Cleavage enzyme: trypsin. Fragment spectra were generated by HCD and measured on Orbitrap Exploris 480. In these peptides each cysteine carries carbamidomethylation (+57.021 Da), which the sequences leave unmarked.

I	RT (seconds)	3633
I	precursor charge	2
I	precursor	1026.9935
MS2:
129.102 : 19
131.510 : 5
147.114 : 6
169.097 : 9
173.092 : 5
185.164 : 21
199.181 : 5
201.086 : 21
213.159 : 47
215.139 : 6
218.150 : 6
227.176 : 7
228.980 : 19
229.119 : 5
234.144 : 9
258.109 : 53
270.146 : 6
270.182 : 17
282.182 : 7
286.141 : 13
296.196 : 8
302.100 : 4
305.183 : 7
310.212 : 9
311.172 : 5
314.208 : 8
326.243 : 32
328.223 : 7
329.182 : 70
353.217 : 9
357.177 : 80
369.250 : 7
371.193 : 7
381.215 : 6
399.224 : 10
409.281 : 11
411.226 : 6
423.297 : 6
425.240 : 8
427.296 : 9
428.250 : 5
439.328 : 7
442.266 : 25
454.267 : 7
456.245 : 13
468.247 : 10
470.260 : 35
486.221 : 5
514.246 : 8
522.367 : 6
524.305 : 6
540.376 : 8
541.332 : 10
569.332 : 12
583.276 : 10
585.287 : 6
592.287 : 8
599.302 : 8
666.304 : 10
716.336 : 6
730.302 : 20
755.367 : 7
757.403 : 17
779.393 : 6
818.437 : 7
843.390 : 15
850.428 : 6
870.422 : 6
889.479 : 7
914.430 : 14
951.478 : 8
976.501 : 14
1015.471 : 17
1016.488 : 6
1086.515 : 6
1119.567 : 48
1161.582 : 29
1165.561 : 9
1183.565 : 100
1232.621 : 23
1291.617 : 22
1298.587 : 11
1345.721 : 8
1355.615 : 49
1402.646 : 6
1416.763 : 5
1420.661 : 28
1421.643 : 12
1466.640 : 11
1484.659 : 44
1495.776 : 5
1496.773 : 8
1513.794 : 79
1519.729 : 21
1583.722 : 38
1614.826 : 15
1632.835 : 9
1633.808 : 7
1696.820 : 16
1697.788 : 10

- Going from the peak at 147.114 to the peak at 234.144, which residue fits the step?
  Measured gap 87.030 versus residue mass 87.032: a match to serine (S).

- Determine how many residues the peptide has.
  Its length is 20 residues.

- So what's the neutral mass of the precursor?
  2051.972 Da, i.e. (m/z − 1.00728) × 2.

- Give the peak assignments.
  y1+ +K	147.114
y2+ +S	234.144
y3+ +A	305.183
y4+ +Y	468.247
y5+ +D	583.276
y6+ +M[+15.9949]	730.302
y7+ +I	843.390
y8+ +A	914.430
y9+ +T	1015.471
y10+ +A	1086.515
y11+ +P	1183.565
y11++	592.287
y12+ +D	1298.587
y13+ +G	1355.615
y14+ +E	1484.659
y15+ +V	1583.722
y16+ +I	1696.820
b2+ +AE	201.086
b3+ +G	258.109
b4+ +V	357.177
b5+ +I	470.260
b6+ +V	569.332
b9+ +EGD	870.422
y1-H2O+	129.102
y7-CH4SO+	779.393
y8-CH4SO+	850.428
y9-CH4SO+	951.478
y11-CH4SO+	1119.567
y11-H2O+	1165.561
y13-CH4SO+	1291.617
y14-CH4SO+	1420.661
y14-H2O+	1466.640
y15-CH4SO+	1519.729
a2+	173.092
a4+	329.182
a5+	442.266
a6+	541.332
int. PAT	270.146
int. GVI	270.182
int. EGV	286.141
int. EGD	302.100
int. GVIV	369.250
int. EGVI	399.224
int. PATAI	454.267

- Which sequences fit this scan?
    AEGVIVEGDPATAIM[+15.9949]DYASK, 99%

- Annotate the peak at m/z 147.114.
  The signal at m/z 147.114 corresponds to y1+, namely the last residue (K), charge 1+.

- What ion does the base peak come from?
  m/z 1183.565 is labelled y11+, which refers to the last 11 residues (PATAIMDYASK), charge 1+.

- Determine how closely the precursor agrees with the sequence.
  Using the theoretical m/z of 1026.9933, one obtains an error of +0.2 ppm.